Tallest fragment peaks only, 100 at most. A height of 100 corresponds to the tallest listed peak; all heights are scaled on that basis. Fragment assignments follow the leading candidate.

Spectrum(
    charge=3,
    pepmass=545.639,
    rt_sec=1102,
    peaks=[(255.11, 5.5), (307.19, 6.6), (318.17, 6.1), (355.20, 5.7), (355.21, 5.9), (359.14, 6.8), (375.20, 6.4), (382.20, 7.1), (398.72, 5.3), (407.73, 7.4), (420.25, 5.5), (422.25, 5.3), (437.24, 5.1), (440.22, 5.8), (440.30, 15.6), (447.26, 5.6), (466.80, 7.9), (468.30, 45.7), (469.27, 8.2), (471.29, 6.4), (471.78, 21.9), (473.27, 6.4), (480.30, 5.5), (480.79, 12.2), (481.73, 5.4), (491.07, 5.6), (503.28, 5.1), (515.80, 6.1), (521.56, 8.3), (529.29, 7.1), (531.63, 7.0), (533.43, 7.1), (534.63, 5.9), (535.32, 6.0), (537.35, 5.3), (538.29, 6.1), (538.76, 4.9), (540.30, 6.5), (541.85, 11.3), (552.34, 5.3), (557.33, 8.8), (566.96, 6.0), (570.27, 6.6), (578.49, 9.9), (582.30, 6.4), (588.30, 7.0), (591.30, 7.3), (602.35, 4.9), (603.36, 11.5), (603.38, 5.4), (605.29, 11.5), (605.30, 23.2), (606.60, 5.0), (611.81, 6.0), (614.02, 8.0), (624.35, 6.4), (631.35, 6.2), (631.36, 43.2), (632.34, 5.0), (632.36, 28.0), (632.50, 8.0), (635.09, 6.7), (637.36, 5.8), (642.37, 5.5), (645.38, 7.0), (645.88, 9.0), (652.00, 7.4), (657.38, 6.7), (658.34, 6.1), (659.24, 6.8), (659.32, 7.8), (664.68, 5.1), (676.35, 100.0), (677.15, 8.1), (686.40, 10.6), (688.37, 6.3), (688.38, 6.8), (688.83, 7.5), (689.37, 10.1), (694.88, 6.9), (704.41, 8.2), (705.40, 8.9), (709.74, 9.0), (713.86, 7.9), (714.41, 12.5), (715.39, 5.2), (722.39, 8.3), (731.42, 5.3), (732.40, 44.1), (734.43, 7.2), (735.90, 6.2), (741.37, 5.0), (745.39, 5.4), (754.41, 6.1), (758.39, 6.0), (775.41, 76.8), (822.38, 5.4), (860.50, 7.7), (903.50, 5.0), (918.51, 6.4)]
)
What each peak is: y3 (318.17), b3 (355.21), b4 (468.30), b8-H2O++ (471.29), b9++ (515.80), b10-H2O++ (557.33), a5 (603.36), y5 (605.30), b5 (631.36), y11-NH3++ (632.34), y6-H2O (658.34), y6-NH3 (659.32), y6 (676.35), y12++ (689.37), a6 (704.41), b6-H2O (714.41), b6-NH3 (715.39), b6 (732.40), b13-H2O++ (735.90), y7-NH3 (758.39), y7 (775.41), b7 (860.50), y8 (903.50)
Candidates, best first:
1. RTPLYTKVATWGNK, 99%
Molecular formula: C75H119N21O20; Calculated mass: 1633.8940 Da; Cleavages seen: 9 of 13; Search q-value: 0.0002; Neutral mass: 1633.895 Da; Order not shown by the fragments: R1-T2, T10-W11, G12-K14

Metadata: The sample material stems from Mus musculus. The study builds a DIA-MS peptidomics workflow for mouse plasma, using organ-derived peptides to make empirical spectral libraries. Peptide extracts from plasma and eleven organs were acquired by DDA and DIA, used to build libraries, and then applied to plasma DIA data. Sample details: material: liver; extract: endogenous peptide extract. Proteolytic digestion was not part of the sample preparation. Mass spectrometer: timsTOF HT.